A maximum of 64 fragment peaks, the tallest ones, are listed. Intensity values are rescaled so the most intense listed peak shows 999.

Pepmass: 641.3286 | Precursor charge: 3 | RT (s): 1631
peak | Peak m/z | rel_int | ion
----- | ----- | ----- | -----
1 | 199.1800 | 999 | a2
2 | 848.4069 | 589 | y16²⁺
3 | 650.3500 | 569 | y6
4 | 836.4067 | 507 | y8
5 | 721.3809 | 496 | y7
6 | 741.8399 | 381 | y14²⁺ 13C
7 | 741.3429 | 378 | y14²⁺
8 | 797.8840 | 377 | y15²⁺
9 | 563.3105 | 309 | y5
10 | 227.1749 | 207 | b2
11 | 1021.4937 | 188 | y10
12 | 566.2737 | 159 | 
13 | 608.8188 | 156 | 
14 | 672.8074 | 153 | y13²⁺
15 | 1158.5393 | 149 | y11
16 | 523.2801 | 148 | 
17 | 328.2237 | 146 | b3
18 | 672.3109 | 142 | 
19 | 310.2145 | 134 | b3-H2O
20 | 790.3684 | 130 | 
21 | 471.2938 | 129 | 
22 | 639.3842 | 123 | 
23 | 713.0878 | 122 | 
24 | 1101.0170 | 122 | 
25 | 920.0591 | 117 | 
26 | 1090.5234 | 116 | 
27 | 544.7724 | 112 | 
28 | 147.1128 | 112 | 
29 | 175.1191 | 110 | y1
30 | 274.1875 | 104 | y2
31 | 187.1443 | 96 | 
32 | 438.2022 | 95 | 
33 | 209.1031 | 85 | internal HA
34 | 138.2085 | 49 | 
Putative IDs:
1) ILTLHADHGQN[Deamidated]ASSTTVR [98%]
Modified residues: deamidation on N11; Theoretical neutral mass: 1920.9654 Da; Error: -0.7 ppm; Explained intensity: 75%; Backbone bonds with an ion: 12 of 17; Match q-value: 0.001; From protein: Citrate synthase (gltA, Q9ZN37); Residues: 231-248; Taxon: Helicobacter pylori; Neutral mass: 1920.964 Da; Order taken from the database: A6-D7, G9-Q10, S14-T16

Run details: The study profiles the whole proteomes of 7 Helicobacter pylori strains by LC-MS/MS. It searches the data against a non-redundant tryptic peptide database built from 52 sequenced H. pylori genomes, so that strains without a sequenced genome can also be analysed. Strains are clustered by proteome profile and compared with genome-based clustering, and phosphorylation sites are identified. Experimental condition: organism: Helicobacter pylori. The digesting enzyme was trypsin.